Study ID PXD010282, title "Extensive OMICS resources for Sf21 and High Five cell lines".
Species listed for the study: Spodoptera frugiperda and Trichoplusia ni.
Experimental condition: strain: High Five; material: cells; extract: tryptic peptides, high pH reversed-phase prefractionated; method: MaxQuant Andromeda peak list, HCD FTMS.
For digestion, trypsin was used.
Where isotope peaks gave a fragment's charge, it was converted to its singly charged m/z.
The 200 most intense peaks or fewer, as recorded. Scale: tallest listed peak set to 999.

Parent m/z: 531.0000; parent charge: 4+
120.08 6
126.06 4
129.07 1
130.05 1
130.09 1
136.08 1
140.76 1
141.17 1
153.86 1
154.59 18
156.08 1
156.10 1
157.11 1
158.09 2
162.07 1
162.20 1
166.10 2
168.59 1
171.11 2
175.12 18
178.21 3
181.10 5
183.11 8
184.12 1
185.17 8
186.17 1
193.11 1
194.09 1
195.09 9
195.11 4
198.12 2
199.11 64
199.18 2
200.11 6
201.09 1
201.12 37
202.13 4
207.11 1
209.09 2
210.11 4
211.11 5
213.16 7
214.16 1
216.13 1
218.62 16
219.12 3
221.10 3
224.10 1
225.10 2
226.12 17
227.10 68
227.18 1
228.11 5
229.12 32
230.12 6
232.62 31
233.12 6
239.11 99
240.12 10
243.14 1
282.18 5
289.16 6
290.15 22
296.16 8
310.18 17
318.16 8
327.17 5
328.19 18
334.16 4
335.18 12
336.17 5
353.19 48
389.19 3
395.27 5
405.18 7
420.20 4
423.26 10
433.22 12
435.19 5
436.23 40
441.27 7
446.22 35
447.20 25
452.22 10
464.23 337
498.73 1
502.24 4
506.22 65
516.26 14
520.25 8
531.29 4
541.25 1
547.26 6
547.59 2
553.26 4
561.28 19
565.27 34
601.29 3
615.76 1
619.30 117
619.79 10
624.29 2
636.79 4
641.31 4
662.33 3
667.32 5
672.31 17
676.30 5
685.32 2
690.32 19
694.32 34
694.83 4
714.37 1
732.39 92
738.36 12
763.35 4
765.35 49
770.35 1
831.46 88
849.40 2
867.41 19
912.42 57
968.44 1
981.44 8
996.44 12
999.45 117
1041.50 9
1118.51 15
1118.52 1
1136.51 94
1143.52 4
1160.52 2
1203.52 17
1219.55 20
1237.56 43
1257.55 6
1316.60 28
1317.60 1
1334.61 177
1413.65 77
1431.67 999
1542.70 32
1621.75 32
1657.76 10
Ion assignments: 175.12: y_1 | 289.16: y_2 | 436.23: y_3 | 218.62: y_3(2+) | 565.27: y_4 | 694.32: y_5 | 765.35: y_6 | 912.42: y_7 | 999.45: y_8 | 1136.51: y_9 | 1237.56: y_10 | 1334.61: y_11 | 1431.67: y_12 | 1657.76: y_14 | 553.26: y_14(3+) | 239.11: b_2 | 336.17: b_3 | 168.59: b_3(2+) | 464.23: b_4 | 232.62: b_4(2+) | 561.28: b_5 | 690.32: b_6 | 157.11: y_1-H2O | 158.09: y_1-NH3 | 210.11: y_3-NH3(2+) | 676.30: y_5-H2O | 981.44: y_8-H2O | 1118.51: y_9-H2O | 1219.55: y_10-H2O | 1316.60: y_11-H2O | 1413.65: y_12-H2O | 1542.70: y_13-H2O | 221.10: b_2-H2O | 318.16: b_3-H2O | 446.22: b_4-H2O | 447.20: b_4-NH3 | 224.10: b_4-NH3(2+) | 672.31: b_6-H2O | 770.35: b_7-NH3 | 867.41: b_8-NH3 | 968.44: b_9-NH3 | 662.33: a_6 | 171.11: internal TP-CO | 181.10: internal TP-H2O | 195.11: internal PP | 198.12: internal PQ-CO | 199.11: internal TP | 201.09: internal AE | 209.09: internal PE-H2O | 225.10: internal HS | 226.12: internal PQ | 227.10: internal PE | 296.16: internal PPT | 327.17: internal TPQ | 433.22: internal PPTH | 435.19: internal SFAE | 452.22: internal PQPE | 520.25: internal PPTHS | 641.31: internal PTHSFA | 667.32: internal PPTHSF | 120.08: Imm-F | 200.11: internal TP isotope | 219.12: y_3(2+) isotope | 228.11: internal PE isotope | 233.12: b_4(2+) isotope | 240.12: b_2 isotope | 1317.60: y_11-H2O isotope
ID: HTPQPEPPTHSFAEEFNR (99%)
Theoretical neutral mass: 2119.9712 Da | Error: -0.1 ppm | Share of listed intensity explained: 77% | Protein: Eukaryotic translation initiation factor 4 gamma 3 isoform X1 (LOC113495640, A0A7E5VPR5) | Protein positions: 364-381 | Taxon: Trichoplusia ni | Residues the ladder does not order: H1-T2